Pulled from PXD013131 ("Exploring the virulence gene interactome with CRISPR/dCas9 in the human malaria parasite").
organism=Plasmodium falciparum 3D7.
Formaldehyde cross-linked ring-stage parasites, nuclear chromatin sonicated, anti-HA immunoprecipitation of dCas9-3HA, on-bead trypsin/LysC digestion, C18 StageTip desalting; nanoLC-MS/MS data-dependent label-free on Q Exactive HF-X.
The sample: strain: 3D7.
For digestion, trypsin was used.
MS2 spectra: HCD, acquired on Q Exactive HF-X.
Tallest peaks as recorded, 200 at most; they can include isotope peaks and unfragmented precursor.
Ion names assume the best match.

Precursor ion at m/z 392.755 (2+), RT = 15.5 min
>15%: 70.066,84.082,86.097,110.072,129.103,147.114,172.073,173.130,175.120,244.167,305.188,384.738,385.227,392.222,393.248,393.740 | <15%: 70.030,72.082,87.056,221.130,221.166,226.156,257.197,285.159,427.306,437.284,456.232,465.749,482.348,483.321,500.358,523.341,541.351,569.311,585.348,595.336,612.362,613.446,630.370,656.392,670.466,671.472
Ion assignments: 147.114 -> y1 +K | 244.167 -> y2 +P | 500.358 -> y4 +KK | 613.446 -> y5 +I | 670.466 -> y6 +G | 172.073 -> b2 +NG | 285.159 -> b3 +I | 541.351 -> b5 +KK | 129.103 -> y1-H2O | 226.156 -> y2-H2O | 482.348 -> y4-H2O | 523.341 -> b5-H2O | 87.056 -> a1 | 427.306 -> int. GIKK | 70.066 -> Imm-P | 84.082 -> Imm-K-NH3 | 86.097 -> Imm-L/I | 671.472 -> y6 13C
Call: NGIKKPK
Assignment confidence: very strong
Next best: -
Calculated monoisotopic mass: 783.4967 Da
Intensity explained: 43%
Protein match: 60S ribosomal protein L29 (PF3D7_1460300, C6S3J6)
Residues: 19-25
Precursor neutral mass: 783.495 Da
Order not fixed by the main ion series: none